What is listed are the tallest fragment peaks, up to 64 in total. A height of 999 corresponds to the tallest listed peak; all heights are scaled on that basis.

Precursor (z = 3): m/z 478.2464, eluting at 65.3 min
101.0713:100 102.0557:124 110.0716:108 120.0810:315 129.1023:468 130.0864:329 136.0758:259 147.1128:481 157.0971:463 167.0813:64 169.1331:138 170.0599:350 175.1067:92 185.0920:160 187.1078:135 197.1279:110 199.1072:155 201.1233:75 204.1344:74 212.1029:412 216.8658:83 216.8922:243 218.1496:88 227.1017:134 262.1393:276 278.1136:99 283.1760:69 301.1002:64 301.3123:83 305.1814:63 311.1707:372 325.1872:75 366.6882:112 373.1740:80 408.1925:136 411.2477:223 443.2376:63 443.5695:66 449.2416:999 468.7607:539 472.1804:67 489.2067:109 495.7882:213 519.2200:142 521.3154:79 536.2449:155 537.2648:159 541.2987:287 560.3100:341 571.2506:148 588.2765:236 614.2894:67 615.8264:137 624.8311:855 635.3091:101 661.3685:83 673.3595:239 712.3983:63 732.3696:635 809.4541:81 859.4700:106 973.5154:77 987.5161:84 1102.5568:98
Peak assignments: 101.0713 = immonium Q; 129.1023 = y_1-H2O; 130.0864 = y_1-NH3; 136.0758 = immonium Y; 147.1128 = y_1; 187.1078 = y_2-NH3; 204.1344 = y_2; 278.1136 = b_2; 305.1814 = y_3; 311.1707 = int(PNV); 325.1872 = int(PVQ); 366.6882 = y_7(2+); 408.1925 = y_4; 472.1804 = b_4-NH3; 489.2067 = b_4; 519.2200 = y_5-NH3; 536.2449 = y_5; 571.2506 = b_5-NH3; 588.2765 = b_5; 635.3091 = y_6; 732.3696 = y_7
Likeliest peptide: YNPNVLPVQCTGK (confidence 99%)
PTMs: none | Formula: C63H101N17O19S | Monoisotopic mass: 1431.7180 Da | Error: -0.5 ppm | Bonds covered: 10 of 12 | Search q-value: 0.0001 | Source protein: Sodium/potassium-transporting ATPase subunit beta-1 (Atp1b1, P14094) | Position in protein: 205-217 | Measured neutral mass: 1431.717 Da | Residues the ladder does not order: Y1-N2, P3-N4

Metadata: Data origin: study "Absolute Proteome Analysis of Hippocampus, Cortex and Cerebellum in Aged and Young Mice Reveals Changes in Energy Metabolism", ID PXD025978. Biological source: Mus musculus. The sample: strain: C57BL/10J; extract: SDS lysate, MED FASP LysC and trypsin digest. The digestion used trypsin. Mass spectrometer: Q Exactive HF. Fragmentation method: HCD.